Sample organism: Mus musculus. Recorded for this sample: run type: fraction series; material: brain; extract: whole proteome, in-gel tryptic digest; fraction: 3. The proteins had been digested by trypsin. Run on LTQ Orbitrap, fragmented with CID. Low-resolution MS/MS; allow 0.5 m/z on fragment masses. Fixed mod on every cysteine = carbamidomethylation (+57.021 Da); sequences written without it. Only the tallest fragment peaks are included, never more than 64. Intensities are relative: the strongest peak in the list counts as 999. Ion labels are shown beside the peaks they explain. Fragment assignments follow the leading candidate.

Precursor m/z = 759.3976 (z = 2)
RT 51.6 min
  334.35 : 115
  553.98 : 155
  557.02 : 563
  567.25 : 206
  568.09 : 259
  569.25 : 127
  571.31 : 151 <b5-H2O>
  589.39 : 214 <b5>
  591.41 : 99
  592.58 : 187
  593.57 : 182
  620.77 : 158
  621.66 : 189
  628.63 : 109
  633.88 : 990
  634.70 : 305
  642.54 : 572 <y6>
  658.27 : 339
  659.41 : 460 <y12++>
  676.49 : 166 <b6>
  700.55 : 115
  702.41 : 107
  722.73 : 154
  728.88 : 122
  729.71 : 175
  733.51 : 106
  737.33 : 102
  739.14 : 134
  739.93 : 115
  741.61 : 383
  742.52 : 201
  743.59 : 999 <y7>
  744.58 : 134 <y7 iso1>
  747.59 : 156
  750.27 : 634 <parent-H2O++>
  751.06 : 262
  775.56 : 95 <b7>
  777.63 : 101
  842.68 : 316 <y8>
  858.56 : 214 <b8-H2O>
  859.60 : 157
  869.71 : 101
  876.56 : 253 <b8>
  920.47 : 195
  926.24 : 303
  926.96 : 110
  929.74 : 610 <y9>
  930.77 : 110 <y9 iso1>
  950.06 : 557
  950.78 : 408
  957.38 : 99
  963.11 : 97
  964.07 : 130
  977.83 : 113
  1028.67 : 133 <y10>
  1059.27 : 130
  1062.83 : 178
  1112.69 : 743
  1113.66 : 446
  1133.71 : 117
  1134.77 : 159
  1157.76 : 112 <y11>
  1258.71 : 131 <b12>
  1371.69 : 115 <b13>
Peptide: SLCEVSVTPEGVIK
Probability: 99%
Other contenders: none
Mods: only the fixed ones; Precursor mass error: -0.0 ppm; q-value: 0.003; Precursor neutral mass: 1516.781 Da; Termini: one end was not made by the enzyme